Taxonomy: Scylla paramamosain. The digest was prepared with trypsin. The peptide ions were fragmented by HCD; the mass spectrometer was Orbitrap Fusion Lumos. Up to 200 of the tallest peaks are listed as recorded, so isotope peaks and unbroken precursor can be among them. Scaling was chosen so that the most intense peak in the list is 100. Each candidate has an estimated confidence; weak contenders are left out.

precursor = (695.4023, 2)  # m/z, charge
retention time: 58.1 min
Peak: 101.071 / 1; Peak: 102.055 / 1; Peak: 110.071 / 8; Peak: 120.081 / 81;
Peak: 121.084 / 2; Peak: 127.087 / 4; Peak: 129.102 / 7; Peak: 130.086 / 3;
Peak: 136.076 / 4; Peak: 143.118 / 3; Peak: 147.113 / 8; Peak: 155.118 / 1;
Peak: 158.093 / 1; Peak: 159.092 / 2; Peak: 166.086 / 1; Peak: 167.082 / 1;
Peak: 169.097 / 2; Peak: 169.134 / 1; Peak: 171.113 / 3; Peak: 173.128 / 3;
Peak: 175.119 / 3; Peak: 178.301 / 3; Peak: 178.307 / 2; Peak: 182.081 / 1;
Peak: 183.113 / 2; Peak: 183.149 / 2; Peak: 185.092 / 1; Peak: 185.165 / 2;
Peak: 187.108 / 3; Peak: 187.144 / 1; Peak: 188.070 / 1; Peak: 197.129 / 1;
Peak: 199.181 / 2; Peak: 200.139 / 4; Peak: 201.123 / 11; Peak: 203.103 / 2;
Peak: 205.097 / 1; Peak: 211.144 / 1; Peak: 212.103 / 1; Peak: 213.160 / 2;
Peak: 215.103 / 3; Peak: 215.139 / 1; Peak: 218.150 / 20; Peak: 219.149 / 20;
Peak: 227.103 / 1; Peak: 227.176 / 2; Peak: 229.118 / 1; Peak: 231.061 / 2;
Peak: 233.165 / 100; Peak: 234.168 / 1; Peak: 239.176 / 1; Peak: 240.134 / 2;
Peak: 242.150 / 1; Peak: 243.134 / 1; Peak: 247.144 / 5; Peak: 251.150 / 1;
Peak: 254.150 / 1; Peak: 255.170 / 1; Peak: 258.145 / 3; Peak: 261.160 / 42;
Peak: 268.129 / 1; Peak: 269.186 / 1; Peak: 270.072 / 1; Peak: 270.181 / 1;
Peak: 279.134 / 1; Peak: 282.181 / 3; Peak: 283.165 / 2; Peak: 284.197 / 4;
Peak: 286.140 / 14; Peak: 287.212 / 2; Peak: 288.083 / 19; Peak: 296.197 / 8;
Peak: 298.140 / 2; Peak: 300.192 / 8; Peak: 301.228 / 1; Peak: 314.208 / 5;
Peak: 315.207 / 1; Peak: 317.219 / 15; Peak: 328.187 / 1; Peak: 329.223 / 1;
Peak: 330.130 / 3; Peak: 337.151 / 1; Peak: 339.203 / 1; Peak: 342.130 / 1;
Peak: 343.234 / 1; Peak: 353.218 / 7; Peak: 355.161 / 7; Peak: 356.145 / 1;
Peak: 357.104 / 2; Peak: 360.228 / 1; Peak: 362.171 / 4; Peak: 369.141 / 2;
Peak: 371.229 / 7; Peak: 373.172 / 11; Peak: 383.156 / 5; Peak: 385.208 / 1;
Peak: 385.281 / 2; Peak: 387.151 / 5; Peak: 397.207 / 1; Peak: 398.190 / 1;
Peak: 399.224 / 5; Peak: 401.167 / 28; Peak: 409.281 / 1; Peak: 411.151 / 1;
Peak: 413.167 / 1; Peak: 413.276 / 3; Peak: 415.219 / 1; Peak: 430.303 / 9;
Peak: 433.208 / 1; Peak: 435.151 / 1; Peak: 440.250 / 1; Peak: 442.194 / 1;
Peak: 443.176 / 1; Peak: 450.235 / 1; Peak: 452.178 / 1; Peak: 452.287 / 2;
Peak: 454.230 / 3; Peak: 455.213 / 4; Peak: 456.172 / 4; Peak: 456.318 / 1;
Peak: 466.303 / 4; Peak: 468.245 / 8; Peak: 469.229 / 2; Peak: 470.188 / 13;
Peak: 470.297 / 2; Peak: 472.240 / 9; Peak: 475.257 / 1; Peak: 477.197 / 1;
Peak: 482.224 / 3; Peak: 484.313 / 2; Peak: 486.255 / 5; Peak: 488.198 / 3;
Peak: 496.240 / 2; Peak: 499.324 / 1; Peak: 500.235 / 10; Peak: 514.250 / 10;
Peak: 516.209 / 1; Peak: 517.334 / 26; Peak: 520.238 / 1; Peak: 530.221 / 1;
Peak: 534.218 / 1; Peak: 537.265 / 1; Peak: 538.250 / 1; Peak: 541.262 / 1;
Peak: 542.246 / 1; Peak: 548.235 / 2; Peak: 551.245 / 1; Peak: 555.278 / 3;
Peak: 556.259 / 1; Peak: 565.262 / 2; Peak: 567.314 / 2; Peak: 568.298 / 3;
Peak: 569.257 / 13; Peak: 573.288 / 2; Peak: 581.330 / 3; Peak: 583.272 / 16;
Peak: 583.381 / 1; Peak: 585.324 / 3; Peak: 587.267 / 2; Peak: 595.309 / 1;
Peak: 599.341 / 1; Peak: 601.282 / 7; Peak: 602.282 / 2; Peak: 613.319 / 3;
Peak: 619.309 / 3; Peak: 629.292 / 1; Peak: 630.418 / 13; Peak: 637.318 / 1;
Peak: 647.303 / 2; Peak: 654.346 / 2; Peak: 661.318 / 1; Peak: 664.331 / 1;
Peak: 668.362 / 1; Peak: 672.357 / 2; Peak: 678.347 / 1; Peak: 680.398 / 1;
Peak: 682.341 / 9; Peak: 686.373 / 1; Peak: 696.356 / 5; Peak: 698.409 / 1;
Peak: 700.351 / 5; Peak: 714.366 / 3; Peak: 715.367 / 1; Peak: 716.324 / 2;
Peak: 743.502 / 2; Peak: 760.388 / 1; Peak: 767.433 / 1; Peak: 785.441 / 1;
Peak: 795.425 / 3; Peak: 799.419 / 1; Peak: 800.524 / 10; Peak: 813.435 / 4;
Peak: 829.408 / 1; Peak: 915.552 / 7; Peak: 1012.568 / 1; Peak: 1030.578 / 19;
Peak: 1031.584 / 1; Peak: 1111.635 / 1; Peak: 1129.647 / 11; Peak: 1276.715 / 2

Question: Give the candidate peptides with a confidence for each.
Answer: IFVDDGLISLVAK, almost certain

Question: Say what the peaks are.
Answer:
m/z 147.113: y1 +K
m/z 218.150: y2 +A
m/z 317.219: y3 +V
m/z 430.303: y4 +L
m/z 517.334: y5 +S
m/z 630.418: y6 +I
m/z 743.502: y7 +L
m/z 800.524: y8 +G
m/z 915.552: y9 +D
m/z 1030.578: y10 +D
m/z 1129.647: y11 +V
m/z 1276.715: y12 +F
m/z 261.160: b2 +IF
m/z 360.228: b3 +V
m/z 475.257: b4 +D
m/z 647.303: b6 +DG
m/z 760.388: b7 +L
m/z 129.102: y1-H2O
m/z 130.086: y1-NH3
m/z 200.139: y2-H2O
m/z 201.123: y2-NH3
m/z 300.192: y3-NH3
m/z 413.276: y4-NH3
m/z 499.324: y5-H2O
m/z 1012.568: y10-H2O
m/z 1111.635: y11-H2O
m/z 629.292: b6-H2O
m/z 233.165: a2
m/z 619.309: a6
m/z 143.118: GL-CO internal
m/z 171.113: GL internal
m/z 185.165: LV-CO internal
m/z 187.108: VD-CO internal
m/z 199.181: LI-CO internal
m/z 213.160: LV internal
m/z 215.103: VD internal
m/z 219.149: FV-CO internal
m/z 227.176: LI internal
m/z 231.061: DD internal
m/z 247.144: FV internal
m/z 284.197: GLI internal
m/z 286.140: DGL internal
m/z 288.083: DDG internal
m/z 296.197: LIS-H2O internal
m/z 314.208: LIS internal
m/z 330.130: VDD internal
m/z 362.171: FVD internal
m/z 371.229: GLIS internal
m/z 387.151: VDDG internal
m/z 399.224: DGLI internal
m/z 401.167: DDGL internal
m/z 477.197: FVDD internal
m/z 120.081: imm. F
m/z 121.084: imm. F iso1
m/z 234.168: a2 iso1
m/z 1031.584: y10 iso1